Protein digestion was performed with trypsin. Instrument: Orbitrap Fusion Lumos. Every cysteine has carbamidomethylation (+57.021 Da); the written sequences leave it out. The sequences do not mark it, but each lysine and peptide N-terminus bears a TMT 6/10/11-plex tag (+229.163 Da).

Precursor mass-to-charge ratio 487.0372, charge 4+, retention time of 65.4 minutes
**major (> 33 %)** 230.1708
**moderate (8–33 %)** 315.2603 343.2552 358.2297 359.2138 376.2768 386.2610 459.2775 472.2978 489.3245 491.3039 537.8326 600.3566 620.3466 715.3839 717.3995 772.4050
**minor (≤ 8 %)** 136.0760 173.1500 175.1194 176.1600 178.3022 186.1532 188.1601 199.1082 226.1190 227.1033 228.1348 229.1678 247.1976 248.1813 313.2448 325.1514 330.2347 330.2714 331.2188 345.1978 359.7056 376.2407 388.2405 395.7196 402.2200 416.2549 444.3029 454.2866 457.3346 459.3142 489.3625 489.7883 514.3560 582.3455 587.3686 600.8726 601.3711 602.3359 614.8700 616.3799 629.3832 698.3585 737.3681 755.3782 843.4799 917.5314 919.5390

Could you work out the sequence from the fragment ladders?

With a charge of 4+, the precursor at m/z 487.0372 amounts to 1944.120 Da as a neutral molecule.

y ions, from the C-terminus, starting at water plus a proton (19.018):
y1 376.2768: +357.2590 = K(+229.16)
y2 491.3039: +115.0271 = D
y3 620.3466: +129.0427 = E
y4 717.3995: +97.0529 = P
From the end of the y ladder to the whole peptide (MH+): 1227.73 = a gap (residues unknown)

b series, reading in from the N-terminus, initial value a proton (1.007):
b1 343.2552: +342.2479 = L/I with the terminal +229.16
b2 472.2978: +129.0426 = E
b3 600.3566: +128.0588 = Q
b4 715.3839: +115.0273 = D
b5 772.4050: +57.0211 = G

Joining the ladders at b 772.4050 and y 717.3995: 456.33 = possibly K(+229.16) + V

Partial sequence: LEQDG<456.33>PEDK. L stands for leucine or isoleucine, which have the same mass.

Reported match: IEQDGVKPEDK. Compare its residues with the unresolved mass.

VK[TMT6plex] weighs 456.326, for the gap of 456.33.
Peptide mass: 1944.114 Da (calculated).

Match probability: 0.99
Explained peaks:
ion	m/z
tag ion	230.1708
y1	376.2768
y4	717.3995
b2	472.2978
y2	491.3039
b1	343.2552
y5 2+	537.8326
y3	620.3466
b5	772.4050
b4	715.3839
a1	315.2603
b3	600.3566
a2	444.3029
internal-GVK	514.3560
b7 2+	614.8700
b5-NH3	755.3782
y3-H2O	602.3359
internal-DGVK	629.3832
b4-NH3	698.3585
b2-H2O	454.2866
y6 2+	587.3686
b3-H2O	582.3455